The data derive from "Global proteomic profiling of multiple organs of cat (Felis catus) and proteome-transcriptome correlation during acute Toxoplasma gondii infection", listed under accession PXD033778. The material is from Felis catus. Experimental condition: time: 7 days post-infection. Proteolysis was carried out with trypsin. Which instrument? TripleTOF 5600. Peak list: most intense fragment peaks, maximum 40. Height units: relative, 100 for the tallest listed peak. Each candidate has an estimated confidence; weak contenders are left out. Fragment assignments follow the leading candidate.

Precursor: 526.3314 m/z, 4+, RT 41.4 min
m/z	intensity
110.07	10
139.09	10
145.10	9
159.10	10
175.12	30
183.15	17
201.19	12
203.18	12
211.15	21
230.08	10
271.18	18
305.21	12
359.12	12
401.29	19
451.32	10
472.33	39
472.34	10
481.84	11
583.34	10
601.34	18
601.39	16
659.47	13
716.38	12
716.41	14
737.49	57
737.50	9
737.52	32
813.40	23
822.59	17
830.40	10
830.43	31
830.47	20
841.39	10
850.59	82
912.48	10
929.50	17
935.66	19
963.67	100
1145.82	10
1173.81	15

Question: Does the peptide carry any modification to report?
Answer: Yes: an iTRAQ 8-plex tag on the N-terminus and an iTRAQ 8-plex tag on K1.

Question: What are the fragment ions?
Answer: y1 175.12, y3 401.29, y4 472.33, y7 830.43, y8 929.50, b1 737.50, b2 850.59, b3 963.67, b5 1173.81, y2-NH3 271.18, y7-NH3 813.40, y8-NH3 912.48, a2 822.59, a5 1145.82, int NDE 359.12, cleaved tag 305.21

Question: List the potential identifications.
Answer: [+304.2054]-K[+304.2054]LLPLVNDEALIR
Probability correct: 0.99